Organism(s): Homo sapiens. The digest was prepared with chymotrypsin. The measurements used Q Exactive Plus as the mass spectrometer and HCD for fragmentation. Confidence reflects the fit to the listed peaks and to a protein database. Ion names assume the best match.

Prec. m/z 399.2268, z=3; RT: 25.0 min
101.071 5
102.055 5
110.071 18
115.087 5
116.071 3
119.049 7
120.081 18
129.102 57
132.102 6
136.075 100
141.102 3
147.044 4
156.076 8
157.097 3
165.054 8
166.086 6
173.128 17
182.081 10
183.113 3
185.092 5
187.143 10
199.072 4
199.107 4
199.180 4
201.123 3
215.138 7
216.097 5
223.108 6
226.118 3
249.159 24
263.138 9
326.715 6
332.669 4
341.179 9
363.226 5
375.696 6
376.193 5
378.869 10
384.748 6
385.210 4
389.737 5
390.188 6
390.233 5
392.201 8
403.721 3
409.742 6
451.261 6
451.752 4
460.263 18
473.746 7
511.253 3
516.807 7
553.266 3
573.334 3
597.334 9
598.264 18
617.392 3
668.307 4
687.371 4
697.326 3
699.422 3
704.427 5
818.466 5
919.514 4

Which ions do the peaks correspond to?
132.102: y1; 617.392: y5; 704.427: y6; 818.466: y7; 409.742: y7 2+; 919.514: y8; 460.263: y8 2+; 516.807: y9 2+; 451.261: y8-H2O 2+; 451.752: y8-NH3 2+; 249.159: a2; 101.071: immonium Q; 136.075: immonium Y

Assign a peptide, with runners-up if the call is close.
YLTNSKQTKL (prob. 99%)

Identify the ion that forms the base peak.
It is immonium Y at m/z 136.075: the immonium ion of tyrosine.

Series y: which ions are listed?
y1, y5, y6, y7, y8 and y9.

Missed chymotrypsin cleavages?
2 missed: after Y1 and L2.

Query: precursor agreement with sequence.
Calculated m/z: 399.2276; error: -1.9 ppm.